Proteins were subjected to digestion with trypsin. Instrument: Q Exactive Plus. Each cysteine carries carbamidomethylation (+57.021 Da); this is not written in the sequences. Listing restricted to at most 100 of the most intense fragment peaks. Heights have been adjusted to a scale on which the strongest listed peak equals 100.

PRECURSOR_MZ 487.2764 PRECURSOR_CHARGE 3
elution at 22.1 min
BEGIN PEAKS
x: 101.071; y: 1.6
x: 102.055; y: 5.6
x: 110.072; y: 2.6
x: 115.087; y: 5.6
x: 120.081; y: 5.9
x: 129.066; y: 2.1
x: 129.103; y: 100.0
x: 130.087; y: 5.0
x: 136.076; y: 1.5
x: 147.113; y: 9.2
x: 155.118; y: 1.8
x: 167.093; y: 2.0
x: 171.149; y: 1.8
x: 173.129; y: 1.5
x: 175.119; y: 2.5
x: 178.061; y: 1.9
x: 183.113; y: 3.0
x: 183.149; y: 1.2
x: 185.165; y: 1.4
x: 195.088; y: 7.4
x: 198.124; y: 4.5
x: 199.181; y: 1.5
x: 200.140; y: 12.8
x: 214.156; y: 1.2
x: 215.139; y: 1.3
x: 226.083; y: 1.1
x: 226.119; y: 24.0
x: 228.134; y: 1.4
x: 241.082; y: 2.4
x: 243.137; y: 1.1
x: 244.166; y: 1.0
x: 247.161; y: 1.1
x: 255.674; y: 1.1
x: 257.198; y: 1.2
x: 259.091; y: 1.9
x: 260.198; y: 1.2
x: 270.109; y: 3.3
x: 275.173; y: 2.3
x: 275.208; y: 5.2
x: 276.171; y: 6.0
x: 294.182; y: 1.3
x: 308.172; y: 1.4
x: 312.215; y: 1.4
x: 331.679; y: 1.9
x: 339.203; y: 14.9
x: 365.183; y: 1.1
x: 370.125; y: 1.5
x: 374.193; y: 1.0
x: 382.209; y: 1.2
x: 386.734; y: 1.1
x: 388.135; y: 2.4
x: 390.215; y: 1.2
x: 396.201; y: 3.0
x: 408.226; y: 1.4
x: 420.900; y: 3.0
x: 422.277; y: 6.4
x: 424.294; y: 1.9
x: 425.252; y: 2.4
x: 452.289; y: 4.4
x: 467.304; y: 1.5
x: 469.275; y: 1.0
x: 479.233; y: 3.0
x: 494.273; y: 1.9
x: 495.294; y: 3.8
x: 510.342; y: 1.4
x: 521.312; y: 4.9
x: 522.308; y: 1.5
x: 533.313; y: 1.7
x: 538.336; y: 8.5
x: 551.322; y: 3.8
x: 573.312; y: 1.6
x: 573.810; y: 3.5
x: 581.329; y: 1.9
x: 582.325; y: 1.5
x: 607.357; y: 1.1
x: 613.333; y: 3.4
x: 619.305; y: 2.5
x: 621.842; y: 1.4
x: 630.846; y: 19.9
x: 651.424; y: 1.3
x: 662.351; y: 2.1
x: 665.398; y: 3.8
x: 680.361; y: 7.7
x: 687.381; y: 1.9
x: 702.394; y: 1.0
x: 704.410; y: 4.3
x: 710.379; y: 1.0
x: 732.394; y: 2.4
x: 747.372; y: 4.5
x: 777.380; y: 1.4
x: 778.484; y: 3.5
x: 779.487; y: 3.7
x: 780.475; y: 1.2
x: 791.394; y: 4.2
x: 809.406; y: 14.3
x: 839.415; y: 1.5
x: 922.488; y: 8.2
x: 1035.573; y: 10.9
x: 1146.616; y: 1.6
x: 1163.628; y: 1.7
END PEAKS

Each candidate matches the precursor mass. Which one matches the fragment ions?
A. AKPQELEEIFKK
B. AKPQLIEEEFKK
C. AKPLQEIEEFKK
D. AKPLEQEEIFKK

Candidate B: AKPQLIEEEFKK.

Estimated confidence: firm, 99%
Assigned peaks: y1 at 147.113 | y2 at 275.208 | y3 at 422.277 | y4 at 551.322 | y5 at 680.361 | y6 at 809.406 | y7 at 922.488 | y8 at 1035.573 | y9 at 1163.628 | y9++ at 582.325 | y10++ at 630.846 | y10+++ at 420.900 | b2 at 200.140 | b4 at 425.252 | b5 at 538.336 | b6 at 651.424 | y1-H2O at 129.103 | y1-NH3 at 130.087 | y2-H2O at 257.198 | y4-H2O at 533.313 | y5-H2O at 662.351 | y5-H2O++ at 331.679 | y6-H2O at 791.394 | y6-H2O++ at 396.201 | y9-NH3 at 1146.616 | y9-H2O++ at 573.312 | y9-NH3++ at 573.810 | y10-H2O++ at 621.842 | b2-NH3 at 183.113 | b4-NH3 at 408.226 | b5-NH3 at 521.312 | a5 at 510.342 | int(PQL) at 339.203 | int(EEE-H2O) at 370.125 | int(EEE) at 388.135 | int(PQLI) at 452.289 | int(PQLIE) at 581.329 | immonium Q at 101.071 | immonium E at 102.055 | immonium F at 120.081